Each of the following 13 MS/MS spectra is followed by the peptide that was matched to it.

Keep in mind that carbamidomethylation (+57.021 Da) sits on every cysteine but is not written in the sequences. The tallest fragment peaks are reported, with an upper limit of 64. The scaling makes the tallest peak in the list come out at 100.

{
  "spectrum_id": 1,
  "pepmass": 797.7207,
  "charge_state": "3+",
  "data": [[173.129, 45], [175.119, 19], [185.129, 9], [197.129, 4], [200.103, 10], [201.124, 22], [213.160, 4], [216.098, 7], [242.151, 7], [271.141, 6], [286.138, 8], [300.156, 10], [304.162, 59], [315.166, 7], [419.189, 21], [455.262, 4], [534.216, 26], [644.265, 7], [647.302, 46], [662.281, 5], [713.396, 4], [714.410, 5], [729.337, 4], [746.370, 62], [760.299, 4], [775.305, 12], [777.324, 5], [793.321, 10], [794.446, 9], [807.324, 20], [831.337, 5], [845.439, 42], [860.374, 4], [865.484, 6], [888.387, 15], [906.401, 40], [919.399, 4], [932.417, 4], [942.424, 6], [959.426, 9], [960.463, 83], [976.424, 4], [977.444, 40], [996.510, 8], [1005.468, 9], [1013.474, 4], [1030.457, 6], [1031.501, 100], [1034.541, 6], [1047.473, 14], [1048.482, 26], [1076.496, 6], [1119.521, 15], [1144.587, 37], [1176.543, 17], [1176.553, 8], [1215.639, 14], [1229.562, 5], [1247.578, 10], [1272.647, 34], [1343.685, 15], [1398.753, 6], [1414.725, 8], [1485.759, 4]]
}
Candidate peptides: {"TVNTDMMLAAAGALADVVLDDER": "near certain"}
PTMs: none; Bond coverage: 19 of 22; Species: Streptomyces rimosus
Annotation:
173.129,a2
175.119,y1
185.129,int LA
200.103,int AAG
201.124,b2
213.160,int VL
216.098,int NT
242.151,int GAL
271.141,int AAAG
286.138,int ADV
300.156,int LAD
304.162,y2
315.166,b3
419.189,y3
534.216,y4
647.302,y5
662.281,b6
729.337,y6-17
746.370,y6
793.321,b7
845.439,y7
906.401,b8
959.426,b9-18
960.463,y8
977.444,b9
1031.501,y9
1048.482,b10
1119.521,b11
1144.587,y10
1176.543,b12
1229.562,b13-18
1247.578,b13
1272.647,y12
1343.685,y13
1414.725,y14
1485.759,y15

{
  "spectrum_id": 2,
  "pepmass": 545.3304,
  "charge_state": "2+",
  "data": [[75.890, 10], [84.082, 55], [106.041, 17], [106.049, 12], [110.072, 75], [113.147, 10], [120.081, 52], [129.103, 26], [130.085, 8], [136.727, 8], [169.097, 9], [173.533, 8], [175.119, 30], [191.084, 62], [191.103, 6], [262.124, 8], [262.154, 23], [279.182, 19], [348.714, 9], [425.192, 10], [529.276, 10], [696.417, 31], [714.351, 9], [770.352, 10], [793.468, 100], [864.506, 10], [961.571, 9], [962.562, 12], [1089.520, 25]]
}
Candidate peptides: {"KPAPPAPQKR": "near certain"}
PTMs: none; Bond coverage: 5 of 9; Species: Streptomyces rimosus
Annotation:
84.082,Imm-K-17
175.119,y1
279.182,b3-18
348.714,y6(2+)
696.417,y6
793.468,y7
864.506,y8
961.571,y9

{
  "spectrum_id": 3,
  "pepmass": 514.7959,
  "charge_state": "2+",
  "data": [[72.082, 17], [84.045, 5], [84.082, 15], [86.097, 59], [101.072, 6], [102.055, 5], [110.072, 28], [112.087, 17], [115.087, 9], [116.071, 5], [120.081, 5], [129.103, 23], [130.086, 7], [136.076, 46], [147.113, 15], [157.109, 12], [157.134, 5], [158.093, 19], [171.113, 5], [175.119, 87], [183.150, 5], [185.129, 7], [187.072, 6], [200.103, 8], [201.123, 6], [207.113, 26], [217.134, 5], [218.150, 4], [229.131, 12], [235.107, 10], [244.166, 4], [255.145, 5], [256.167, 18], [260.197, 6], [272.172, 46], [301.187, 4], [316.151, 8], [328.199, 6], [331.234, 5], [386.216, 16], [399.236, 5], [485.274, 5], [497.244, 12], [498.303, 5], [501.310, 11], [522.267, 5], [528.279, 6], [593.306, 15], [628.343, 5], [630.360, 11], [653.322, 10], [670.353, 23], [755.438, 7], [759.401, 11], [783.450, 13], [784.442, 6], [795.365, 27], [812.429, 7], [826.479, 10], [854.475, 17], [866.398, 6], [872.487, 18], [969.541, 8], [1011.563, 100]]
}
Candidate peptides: {"RLEEAALAR": "very likely"}
PTMs: none; Bond coverage: 6 of 8; Species: Streptomyces rimosus
Annotation:
84.045,Imm-E-18
86.097,Imm-L/I
102.055,Imm-E
112.087,Imm-R-17
157.109,y1-18
158.093,y1-17
175.119,y1
229.131,y2-17
256.167,int AAL
399.236,b3
501.310,y5
528.279,b4
630.360,y6
653.322,b6-17
670.353,b6
759.401,y7
826.479,a8
854.475,b8
872.487,y8

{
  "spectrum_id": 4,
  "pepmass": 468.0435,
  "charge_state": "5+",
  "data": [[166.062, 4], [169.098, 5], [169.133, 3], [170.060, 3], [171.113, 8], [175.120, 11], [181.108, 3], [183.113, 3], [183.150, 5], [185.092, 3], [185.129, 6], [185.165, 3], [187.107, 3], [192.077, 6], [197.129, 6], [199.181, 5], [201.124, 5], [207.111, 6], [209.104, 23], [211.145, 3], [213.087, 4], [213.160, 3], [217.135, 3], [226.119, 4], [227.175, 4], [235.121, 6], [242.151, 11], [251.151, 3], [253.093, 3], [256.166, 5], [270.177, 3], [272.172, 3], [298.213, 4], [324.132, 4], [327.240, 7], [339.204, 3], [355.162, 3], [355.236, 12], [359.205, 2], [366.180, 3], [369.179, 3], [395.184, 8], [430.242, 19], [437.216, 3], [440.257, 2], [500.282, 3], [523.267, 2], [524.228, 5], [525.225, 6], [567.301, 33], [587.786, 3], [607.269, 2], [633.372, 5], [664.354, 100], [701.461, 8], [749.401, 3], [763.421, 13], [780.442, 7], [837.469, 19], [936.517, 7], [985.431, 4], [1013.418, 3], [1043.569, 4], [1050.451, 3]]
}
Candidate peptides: {"AHWETTADHLLQAVVPHASPR": "near certain"}
PTMs: none; Bond coverage: 11 of 20; Species: Streptomyces rimosus
Annotation:
169.133,int VP-28
171.113,int AV
175.120,y1
181.108,a2
185.092,int SP
197.129,int VP
199.181,int LL-28
207.111,y4-17(2+)
209.104,b2
227.175,int LL
235.121,int PH
242.151,int LQ
251.151,int HL
253.093,int DH
272.172,y2
324.132,int ADH
355.236,int LLQ
359.205,y3
366.180,int DHL
395.184,b3
430.242,y4
437.216,int ADHL
524.228,b4
525.225,b9(2+)
567.301,y5
607.269,b5-18
664.354,y6
763.421,y7
1043.569,y10-18

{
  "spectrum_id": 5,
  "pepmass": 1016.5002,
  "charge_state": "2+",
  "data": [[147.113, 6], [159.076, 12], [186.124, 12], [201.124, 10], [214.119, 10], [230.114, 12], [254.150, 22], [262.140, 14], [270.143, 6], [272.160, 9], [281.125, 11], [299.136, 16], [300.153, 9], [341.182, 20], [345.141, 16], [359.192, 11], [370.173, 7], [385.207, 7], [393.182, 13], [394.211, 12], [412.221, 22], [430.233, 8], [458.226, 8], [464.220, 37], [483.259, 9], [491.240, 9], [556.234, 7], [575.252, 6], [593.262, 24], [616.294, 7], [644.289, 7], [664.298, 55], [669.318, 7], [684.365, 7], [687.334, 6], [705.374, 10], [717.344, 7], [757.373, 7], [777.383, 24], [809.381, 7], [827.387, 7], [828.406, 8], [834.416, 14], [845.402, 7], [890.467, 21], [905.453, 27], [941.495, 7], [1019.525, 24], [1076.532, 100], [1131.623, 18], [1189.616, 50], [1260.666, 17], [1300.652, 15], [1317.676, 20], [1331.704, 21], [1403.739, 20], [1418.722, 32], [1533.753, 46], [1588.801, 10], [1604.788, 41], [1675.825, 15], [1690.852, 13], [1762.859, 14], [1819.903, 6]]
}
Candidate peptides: {"NVETGEAAELLAELTGMQR": "near certain"}
PTMs: none; Bond coverage: 9 of 18; Species: Streptomyces rimosus
Annotation:
186.124,a2
214.119,b2
491.240,y4
705.374,y6
834.416,y7
905.453,y8
1131.623,y10
1260.666,y11
1331.704,y12
1588.801,y15

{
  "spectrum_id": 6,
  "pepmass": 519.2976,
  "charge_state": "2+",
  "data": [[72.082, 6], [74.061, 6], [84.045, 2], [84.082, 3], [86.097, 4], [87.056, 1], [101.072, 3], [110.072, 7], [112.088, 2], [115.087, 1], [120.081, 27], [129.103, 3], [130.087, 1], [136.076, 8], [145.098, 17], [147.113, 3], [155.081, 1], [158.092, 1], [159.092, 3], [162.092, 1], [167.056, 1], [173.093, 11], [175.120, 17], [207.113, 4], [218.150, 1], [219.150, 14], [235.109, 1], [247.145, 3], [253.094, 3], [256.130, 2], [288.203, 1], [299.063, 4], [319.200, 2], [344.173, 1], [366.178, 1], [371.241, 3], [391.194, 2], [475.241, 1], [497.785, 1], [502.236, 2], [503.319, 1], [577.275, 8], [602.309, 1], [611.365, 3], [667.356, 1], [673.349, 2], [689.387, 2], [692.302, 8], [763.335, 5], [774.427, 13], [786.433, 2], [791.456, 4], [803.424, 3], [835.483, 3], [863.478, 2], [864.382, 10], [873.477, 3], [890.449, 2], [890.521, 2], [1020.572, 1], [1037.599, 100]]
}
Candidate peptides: {"FVYTRPVR": "very likely"}
PTMs: none; Bond coverage: 4 of 7; Species: Streptomyces rimosus
Annotation:
72.082,Imm-V
74.061,Imm-T
112.088,Imm-R-17
120.081,Imm-F
136.076,Imm-Y
158.092,y1-17
175.120,y1
219.150,a2
247.145,b2
371.241,y3
611.365,y5-17
667.356,b5
774.427,y6-17
791.456,y6
835.483,a7
863.478,b7
890.521,y7
1037.599,p

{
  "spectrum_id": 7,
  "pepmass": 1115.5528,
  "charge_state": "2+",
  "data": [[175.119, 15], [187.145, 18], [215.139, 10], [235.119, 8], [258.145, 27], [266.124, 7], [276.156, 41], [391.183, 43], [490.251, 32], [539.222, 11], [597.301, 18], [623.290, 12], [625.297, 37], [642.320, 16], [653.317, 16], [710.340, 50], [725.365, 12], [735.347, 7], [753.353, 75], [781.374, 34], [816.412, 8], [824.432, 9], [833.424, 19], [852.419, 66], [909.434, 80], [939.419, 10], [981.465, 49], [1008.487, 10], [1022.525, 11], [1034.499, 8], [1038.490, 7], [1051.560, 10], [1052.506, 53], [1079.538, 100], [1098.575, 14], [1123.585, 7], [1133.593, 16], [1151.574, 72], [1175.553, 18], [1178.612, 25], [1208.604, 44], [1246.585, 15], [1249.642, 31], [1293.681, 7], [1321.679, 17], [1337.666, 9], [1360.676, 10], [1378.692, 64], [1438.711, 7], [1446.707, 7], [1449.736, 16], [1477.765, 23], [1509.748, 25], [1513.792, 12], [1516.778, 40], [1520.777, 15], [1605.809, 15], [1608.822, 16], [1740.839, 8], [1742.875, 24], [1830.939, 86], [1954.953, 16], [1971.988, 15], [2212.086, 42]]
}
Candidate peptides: {"TISADHQVEAVGIGAAGYVDEK": "near certain"}
PTMs: none; Bond coverage: 17 of 21; Species: Streptomyces rimosus
Annotation:
187.145,a2
215.139,b2
258.145,y2-18
266.124,int HQ
276.156,y2
391.183,y3
490.251,y4
597.301,a6
625.297,b6
653.317,y5
710.340,y6
725.365,b15(2+)
735.347,b7-18
753.353,b7
781.374,y7
824.432,a8
852.419,b8
909.434,y9
981.465,b9
1008.487,y20(2+)
1022.525,y10
1034.499,b10-18
1052.506,b10
1079.538,y11
1151.574,b11
1178.612,y12
1208.604,b12
1249.642,y13
1293.681,a13
1321.679,b13
1360.676,b14-18
1378.692,b14
1449.736,b15
1477.765,y15
1520.777,b16
1605.809,y16
1740.839,b18
1742.875,y17
1954.953,b20

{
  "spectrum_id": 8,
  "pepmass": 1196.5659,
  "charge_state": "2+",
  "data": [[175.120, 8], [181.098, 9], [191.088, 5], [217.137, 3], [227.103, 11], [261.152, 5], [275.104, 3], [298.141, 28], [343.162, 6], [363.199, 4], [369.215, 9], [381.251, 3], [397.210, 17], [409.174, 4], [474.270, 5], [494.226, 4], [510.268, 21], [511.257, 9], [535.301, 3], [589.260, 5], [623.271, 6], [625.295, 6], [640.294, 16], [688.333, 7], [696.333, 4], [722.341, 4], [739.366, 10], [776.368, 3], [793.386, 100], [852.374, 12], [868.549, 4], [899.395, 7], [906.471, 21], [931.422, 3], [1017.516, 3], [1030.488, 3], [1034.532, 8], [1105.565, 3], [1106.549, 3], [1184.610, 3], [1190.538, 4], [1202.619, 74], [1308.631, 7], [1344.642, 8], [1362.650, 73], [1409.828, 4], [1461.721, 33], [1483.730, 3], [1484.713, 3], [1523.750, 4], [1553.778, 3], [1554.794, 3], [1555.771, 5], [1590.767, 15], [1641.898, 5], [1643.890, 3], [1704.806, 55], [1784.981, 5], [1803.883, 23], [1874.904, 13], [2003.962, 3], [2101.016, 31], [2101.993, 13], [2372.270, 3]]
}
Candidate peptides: {"YQPEAVNEVCPAQIPADFTSR": "near certain"}
PTMs: only the fixed ones; Bond coverage: 18 of 20; Species: Streptomyces rimosus
Annotation:
175.120,y1
227.103,int PE
275.104,b2-17
298.141,int PEA
343.162,int VNE
363.199,y3
397.210,int PEAV
510.268,y4
589.260,b5
625.295,y5
640.294,int PEAVNE
688.333,b6
696.333,y6
776.368,y7-17
793.386,y7
906.471,y8
931.422,b8
1030.488,b9
1034.532,y9
1105.565,y10
1184.610,y11-18
1202.619,y11
1344.642,y12-18
1362.650,y12
1461.721,y13
1590.767,y14
1704.806,y15
1803.883,y16
1874.904,y17
2003.962,y18
2101.016,y19

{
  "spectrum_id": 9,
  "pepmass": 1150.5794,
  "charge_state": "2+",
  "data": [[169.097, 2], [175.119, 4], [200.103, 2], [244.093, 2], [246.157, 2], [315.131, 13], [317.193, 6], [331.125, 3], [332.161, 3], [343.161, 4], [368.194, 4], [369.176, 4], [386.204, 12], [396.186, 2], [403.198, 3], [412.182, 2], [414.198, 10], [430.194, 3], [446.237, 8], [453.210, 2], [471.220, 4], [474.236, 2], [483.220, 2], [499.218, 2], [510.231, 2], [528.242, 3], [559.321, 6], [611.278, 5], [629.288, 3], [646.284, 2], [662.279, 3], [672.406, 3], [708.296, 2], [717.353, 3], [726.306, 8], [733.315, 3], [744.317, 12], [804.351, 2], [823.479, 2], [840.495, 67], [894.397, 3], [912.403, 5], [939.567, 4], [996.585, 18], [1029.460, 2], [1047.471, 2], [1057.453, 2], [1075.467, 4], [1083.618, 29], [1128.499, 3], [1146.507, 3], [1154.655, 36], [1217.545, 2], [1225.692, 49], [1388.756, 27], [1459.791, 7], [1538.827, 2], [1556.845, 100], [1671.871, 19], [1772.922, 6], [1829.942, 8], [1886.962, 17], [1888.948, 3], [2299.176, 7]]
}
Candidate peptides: {"AGADVGGTDPAYAASGVPALIEAAR": "near certain"}
PTMs: none; Bond coverage: 21 of 24; Species: Streptomyces rimosus
Annotation:
169.097,int PA
175.119,y1
200.103,b3
244.093,int GAD
246.157,y2
315.131,b4
317.193,y3
331.125,int GGTD
332.161,int PAY
343.161,int GADV
386.204,a5
396.186,b5-18
403.198,int PAYA
414.198,b5
446.237,y4
453.210,b6-18
471.220,b6
474.236,int PAYAA
510.231,b7-18
528.242,b7
559.321,y5
611.278,b8-18
629.288,b8
672.406,y6
726.306,b9-18
744.317,b9
840.495,y8
894.397,b11-18
912.403,b11
939.567,y9
996.585,y10
1047.471,a12
1057.453,b12-18
1075.467,b12
1083.618,y11
1128.499,b13-18
1146.507,b13
1154.655,y12
1217.545,b14
1225.692,y13
1388.756,y14
1459.791,y15
1538.827,y16-18
1556.845,y16
1671.871,y17
1772.922,y18
1829.942,y19
1886.962,y20

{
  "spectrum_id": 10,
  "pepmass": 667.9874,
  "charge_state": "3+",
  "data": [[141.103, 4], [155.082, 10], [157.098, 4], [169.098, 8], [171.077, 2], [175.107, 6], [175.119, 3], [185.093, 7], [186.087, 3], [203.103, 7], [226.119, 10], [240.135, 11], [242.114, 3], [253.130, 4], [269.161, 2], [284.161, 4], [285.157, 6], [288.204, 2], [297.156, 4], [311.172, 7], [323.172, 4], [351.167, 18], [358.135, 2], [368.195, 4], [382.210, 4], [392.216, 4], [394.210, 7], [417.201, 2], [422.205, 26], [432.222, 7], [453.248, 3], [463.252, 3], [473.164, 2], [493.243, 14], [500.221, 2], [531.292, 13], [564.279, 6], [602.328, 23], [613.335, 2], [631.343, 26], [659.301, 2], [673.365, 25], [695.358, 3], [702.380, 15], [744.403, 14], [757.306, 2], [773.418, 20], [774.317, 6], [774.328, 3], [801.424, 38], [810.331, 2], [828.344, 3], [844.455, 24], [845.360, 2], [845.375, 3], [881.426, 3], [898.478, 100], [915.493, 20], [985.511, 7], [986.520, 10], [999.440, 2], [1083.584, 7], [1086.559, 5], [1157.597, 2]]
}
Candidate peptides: {"TTVDNQDAATSPGAAAVQER": "near certain"}
PTMs: none; Bond coverage: 15 of 19; Species: Streptomyces rimosus
Annotation:
155.082,int PG
175.107,a2
175.119,y1
185.093,b2-18
203.103,b2
226.119,int PGA
242.114,int SPG
284.161,b3-18
297.156,int PGAA
358.135,int DNQ
368.195,int PGAAA
417.201,b4
432.222,y3
473.164,int DNQD
531.292,y4
602.328,y5
659.301,b6
673.365,y6
744.403,y7
757.306,b7-17
774.328,b7
801.424,y8
828.344,b8-17
845.360,b8
898.478,y9
985.511,y10
999.440,b10-18
1086.559,y11
1157.597,y12

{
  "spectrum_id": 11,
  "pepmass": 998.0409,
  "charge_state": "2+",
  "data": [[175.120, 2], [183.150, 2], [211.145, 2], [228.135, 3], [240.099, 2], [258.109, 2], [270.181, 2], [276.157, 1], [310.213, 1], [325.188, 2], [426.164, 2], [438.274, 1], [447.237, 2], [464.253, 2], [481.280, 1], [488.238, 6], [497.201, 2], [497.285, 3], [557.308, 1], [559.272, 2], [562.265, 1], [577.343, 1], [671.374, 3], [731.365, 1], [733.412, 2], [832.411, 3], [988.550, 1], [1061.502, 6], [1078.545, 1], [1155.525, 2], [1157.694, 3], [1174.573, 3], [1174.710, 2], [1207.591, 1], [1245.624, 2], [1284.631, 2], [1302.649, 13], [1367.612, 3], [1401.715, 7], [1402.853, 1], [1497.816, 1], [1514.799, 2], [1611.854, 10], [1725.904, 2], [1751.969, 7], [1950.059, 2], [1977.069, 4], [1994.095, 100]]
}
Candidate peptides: {"GVINPIVGALGSQNLDHYK": "near certain"}
PTMs: none; Bond coverage: 9 of 18; Species: Streptomyces rimosus
Annotation:
228.135,int VGA
270.181,b3
310.213,int PIV
325.188,int INP
438.274,int INPI
447.237,y3
464.253,b5-17
481.280,b5
562.265,y4
577.343,b6-17
1061.502,y9
1245.624,y11
1284.631,y12-18
1302.649,y12
1401.715,y13
1514.799,y14
1611.854,y15
1725.904,y16

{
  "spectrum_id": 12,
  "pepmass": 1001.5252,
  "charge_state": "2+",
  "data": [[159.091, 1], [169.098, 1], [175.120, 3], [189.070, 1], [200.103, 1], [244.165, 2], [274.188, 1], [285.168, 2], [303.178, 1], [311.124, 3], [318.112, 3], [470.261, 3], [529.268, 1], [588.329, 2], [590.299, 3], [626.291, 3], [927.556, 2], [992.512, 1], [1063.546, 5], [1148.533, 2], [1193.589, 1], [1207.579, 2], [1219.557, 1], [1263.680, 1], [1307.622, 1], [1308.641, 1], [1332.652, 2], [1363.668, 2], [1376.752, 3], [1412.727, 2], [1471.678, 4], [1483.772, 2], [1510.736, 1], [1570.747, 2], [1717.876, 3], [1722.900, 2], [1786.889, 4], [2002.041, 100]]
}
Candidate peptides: {"AGRPEDIAATVAFLASEGAR": "very likely"}
PTMs: none; Bond coverage: 7 of 19; Species: Streptomyces rimosus
Annotation:
175.120,y1
285.168,b3
303.178,y3
590.299,y6
626.291,b6
992.512,p-18(2+)
1063.546,b11-18
1263.680,y13
1376.752,y14
1483.772,b15
1717.876,y17
2002.041,p

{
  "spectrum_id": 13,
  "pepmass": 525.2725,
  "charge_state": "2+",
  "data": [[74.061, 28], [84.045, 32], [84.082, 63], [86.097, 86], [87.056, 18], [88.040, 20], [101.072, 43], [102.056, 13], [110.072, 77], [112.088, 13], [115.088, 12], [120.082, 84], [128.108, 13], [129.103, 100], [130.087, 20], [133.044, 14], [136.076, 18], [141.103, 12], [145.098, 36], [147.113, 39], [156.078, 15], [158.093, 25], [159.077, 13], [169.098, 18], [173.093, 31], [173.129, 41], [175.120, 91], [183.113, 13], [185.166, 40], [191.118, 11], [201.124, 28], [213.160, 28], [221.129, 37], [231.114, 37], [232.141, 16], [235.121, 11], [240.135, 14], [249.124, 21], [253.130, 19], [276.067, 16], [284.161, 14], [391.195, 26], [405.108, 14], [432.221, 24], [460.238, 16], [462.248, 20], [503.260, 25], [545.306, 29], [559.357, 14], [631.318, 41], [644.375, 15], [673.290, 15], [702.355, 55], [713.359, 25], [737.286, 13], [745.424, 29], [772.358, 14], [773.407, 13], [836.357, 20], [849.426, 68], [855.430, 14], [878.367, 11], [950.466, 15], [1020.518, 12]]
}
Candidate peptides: {"VTFAQAQER": "near certain"}
PTMs: none; Bond coverage: 7 of 8; Species: Streptomyces rimosus
Annotation:
74.061,Imm-T
84.045,Imm-E-18
101.072,Imm-Q
102.056,Imm-E
112.088,Imm-R-17
120.082,Imm-F
158.093,y1-17
173.129,a2
175.120,y1
183.113,b2-18
201.124,b2
432.221,y3
503.260,y4
631.318,y5
702.355,y6
849.426,y7
950.466,y8

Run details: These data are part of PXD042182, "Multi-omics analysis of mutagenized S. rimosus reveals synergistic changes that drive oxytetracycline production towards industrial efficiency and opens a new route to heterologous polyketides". The sample analysed here came from Streptomyces rimosus subsp. rimosus. Protease: trypsin. Instrument used: Q Exactive HF. These are deconvoluted peaks, so an ion of higher charge, the precursor included, can appear at its 1+ m/z.